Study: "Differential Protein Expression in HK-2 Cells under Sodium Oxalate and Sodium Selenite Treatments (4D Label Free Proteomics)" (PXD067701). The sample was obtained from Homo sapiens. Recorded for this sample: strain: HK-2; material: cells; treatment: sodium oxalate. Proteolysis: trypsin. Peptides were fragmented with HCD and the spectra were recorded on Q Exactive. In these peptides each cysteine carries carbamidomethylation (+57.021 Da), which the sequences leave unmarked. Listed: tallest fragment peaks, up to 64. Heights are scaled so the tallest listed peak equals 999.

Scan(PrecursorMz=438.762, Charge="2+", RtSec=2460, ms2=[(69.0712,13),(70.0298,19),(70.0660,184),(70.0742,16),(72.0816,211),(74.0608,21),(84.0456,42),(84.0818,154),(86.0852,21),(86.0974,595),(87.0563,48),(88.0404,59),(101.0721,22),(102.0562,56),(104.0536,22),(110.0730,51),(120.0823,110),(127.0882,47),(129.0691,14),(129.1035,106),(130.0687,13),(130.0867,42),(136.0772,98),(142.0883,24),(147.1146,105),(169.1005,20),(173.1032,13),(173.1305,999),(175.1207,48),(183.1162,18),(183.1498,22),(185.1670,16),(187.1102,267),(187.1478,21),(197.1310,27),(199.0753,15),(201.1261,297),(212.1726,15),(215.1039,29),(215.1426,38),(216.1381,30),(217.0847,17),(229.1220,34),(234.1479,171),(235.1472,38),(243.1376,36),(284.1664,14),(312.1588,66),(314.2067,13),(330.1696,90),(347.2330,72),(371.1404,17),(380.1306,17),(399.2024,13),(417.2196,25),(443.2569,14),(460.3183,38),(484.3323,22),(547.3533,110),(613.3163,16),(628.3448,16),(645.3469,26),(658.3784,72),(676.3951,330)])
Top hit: SLESLLSK
Probability correct: 99%
Also possible: none close
PTMs: none
Share of listed intensity explained: 67%
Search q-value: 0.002
Cleavage: one end was not made by the enzyme
Fragment annotation: 84.0456: immonium E-H2O, 84.0818: immonium K-NH3, 86.0974: immonium L/I, 102.0562: immonium E, 129.1035: y1-H2O, 130.0867: y1-NH3, 147.1146: y1, 173.1305: a2, 183.1162: b2-H2O, 199.0753: int. ES-H2O, 201.1261: b2, 215.1426: int. LE-CO, 216.1381: y2-H2O, 217.0847: int. ES, 234.1479: y2, 243.1376: int. LE, 312.1588: b3-H2O, 330.1696: b3, 347.2330: y3, 443.2569: int. LESL, 460.3183: y4, 547.3533: y5, 658.3784: y6-H2O, 676.3951: y6